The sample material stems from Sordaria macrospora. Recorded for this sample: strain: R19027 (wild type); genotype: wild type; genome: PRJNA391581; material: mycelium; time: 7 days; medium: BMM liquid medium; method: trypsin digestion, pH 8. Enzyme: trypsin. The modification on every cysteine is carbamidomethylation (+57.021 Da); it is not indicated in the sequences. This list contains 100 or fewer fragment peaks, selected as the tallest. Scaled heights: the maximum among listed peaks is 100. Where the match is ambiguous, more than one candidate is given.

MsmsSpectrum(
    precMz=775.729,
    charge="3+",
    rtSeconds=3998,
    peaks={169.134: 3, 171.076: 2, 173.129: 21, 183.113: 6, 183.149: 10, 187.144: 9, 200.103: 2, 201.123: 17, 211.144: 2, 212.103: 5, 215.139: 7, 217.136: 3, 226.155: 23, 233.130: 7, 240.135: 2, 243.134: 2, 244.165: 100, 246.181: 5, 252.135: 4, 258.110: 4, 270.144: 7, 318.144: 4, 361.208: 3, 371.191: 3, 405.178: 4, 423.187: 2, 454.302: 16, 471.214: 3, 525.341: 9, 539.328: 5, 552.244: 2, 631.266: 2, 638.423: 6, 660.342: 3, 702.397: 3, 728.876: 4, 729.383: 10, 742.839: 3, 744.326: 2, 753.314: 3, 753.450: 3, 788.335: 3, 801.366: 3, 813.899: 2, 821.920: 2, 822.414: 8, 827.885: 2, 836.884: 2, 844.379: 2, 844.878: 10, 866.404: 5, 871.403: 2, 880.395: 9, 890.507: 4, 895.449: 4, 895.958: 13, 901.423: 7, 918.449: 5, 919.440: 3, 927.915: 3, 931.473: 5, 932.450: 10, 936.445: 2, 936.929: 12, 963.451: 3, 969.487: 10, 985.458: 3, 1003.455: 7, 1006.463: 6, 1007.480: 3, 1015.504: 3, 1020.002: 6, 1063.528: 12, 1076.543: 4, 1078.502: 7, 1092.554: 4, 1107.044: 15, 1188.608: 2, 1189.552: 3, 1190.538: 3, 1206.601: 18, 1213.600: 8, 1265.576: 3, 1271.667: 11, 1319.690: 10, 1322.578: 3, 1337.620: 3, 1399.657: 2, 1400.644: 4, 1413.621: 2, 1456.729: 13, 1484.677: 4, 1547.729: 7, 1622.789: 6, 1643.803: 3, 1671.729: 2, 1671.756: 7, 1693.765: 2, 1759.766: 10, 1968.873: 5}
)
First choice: ISSTFFWHLNSDHDLAPIPK
Match confidence: 99%
PTMs: none
Elemental formula: C109H157N27O30
Theoretical neutral mass: 2324.1590 Da
Share of listed intensity explained: 46%
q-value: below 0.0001
Observed mass: 2324.165 Da
Stretches of unproven order: I1-S2, S3-F5, S11-D12, P17-I18, P19-K20
Peaks accounted for: a(2) = 173.13, b(2)-H2O = 183.11, internal PI-CO = 183.15, b(2) = 201.12, internal PI = 211.14, y(2)-H2O = 226.16, y(2) = 244.17, b(3)-H2O = 270.14, b(4)-H2O = 371.19, internal SSTF = 423.19, y(4) = 454.30, internal FWH = 471.21, y(5) = 525.34, y(6) = 638.42, y(12)^2 = 660.34, y(13)^2 = 728.88, y(7) = 753.45, y(14)^2 = 821.92, b(14)^2 = 844.38, y(8) = 890.51, y(15)^2 = 895.45, b(16)-NH3^2 = 927.92, b(16)^2 = 936.45, b(8) = 1006.46, y(10) = 1092.55, y(11)-H2O = 1188.61, y(11) = 1206.60, y(12) = 1319.69, y(13) = 1456.73